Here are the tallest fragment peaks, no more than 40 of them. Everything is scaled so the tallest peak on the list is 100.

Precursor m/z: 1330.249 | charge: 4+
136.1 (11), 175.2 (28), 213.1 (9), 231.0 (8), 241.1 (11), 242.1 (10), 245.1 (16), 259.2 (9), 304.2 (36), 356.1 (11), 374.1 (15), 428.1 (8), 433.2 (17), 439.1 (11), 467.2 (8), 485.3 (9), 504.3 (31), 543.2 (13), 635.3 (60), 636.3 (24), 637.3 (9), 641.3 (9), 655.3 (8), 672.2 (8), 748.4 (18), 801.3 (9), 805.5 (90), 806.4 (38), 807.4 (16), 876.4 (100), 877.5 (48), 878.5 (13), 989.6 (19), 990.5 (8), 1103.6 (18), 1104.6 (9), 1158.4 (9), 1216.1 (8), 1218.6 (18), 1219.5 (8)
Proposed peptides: unassigned

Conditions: The origin of the sample is Mus musculus. What were the spectra measured on? Orbitrap Fusion Lumos. Fragment m/z values are accurate only to about 0.5.